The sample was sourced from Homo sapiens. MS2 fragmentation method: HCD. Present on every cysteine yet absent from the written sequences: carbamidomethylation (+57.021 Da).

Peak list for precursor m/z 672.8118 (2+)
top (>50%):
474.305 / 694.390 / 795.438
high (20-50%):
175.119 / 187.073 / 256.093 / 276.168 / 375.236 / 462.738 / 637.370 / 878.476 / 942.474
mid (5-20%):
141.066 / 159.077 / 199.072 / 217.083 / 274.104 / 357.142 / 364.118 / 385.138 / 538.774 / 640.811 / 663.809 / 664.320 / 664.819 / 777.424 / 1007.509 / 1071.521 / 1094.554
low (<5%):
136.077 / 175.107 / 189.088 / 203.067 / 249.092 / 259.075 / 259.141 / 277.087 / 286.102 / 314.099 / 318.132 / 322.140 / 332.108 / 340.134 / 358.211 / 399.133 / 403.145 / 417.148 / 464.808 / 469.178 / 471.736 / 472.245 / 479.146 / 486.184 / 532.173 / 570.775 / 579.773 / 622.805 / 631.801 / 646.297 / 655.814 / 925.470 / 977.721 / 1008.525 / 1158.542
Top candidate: ADSEM(ox)TGYVVTR, 99%
Mods: oxidation on M5
Molecular formula: C55H89N15O22S
Calculated monoisotopic mass: 1343.6027 Da
Precursor error: +4.7 ppm
Share of listed intensity explained: 86%
Measured neutral mass: 1343.609 Da
Assignments:
immonium Y 136.08
a2 159.08
y1 175.12
b2 187.07
SE-CO internal 189.09
SE-H2O internal 199.07
DS internal 203.07
SE internal 217.08
M(ox)T internal 249.09
b3-H2O 256.09
EM(ox)-H2O internal 259.08
y2-NH3 259.14
b3 274.10
y2 276.17
EM(ox) internal 277.09
DSE-H2O internal 314.10
TGY internal 322.14
DSE internal 332.11
y3-NH3 358.21
SEM(ox) internal 364.12
y3 375.24
b4-H2O 385.14
b4 403.15
y8-H2O++ 462.74
M(ox)TGY internal 469.18
y8++ 471.74
y4 474.31
DSEM(ox) internal 479.15
b5-CH4SO 486.18
b5-H2O 532.17
y10-H2O++ 570.78
y10++ 579.77
y5 637.37
parent-CH4SO++ 640.81
parent-H2O++ 663.81
y6 694.39
y7-H2O 777.42
y7 795.44
y8-CH4SO 878.48
y8 942.47
y9 1071.52
y10-CH4SO 1094.55
y10 1158.54